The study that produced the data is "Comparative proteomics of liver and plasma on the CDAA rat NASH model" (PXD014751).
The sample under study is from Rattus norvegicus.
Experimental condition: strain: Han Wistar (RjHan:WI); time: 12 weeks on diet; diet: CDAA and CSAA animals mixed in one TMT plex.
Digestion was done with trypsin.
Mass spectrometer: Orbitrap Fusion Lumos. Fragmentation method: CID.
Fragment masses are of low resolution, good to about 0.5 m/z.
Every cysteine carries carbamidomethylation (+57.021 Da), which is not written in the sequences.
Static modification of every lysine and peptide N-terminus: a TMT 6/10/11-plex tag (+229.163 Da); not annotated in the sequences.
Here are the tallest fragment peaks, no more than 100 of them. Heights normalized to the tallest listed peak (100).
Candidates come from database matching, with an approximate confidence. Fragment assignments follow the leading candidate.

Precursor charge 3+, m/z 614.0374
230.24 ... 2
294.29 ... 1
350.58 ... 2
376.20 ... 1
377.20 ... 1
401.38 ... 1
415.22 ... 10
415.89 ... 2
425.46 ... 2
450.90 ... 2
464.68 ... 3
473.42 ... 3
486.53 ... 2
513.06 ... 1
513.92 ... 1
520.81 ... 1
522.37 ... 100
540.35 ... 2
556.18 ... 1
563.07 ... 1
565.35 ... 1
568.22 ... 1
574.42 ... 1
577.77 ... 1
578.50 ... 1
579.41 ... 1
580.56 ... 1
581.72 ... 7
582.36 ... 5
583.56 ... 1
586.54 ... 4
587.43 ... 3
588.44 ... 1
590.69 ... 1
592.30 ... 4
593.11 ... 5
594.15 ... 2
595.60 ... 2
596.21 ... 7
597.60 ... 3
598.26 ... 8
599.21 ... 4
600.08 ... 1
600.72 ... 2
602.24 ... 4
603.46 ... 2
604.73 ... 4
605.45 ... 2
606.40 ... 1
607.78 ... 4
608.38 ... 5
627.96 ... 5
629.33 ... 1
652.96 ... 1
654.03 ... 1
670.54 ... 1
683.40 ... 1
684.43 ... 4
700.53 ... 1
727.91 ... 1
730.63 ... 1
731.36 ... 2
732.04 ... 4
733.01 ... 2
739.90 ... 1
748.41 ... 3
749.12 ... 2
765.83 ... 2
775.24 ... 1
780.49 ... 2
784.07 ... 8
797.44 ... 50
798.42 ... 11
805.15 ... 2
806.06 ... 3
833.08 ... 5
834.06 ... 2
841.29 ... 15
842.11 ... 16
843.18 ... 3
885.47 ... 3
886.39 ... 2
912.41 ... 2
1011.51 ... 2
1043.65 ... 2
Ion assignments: [(415.22, "b_3²⁺"), (473.42, "y_4"), (522.37, "b_5²⁺"), (586.54, "y_5"), (684.43, "b_8²⁺"), (748.41, "b_9²⁺"), (784.07, "b_10²⁺"), (797.44, "y_7"), (798.42, "y_7 M+1"), (912.41, "y_8"), (1043.65, "b_5")]
Top candidate: KLEVDPNIQAVR
Estimated probability: 99%
Runners-up: none in contention
Mods: only the fixed ones; Calculated monoisotopic mass: 1839.0984 Da; Precursor mass error: -4.3 ppm; Explained intensity: 50%; Precursor neutral mass: 1839.090 Da; Order not shown by the fragments: K1-E3, P6-N7, V11-R12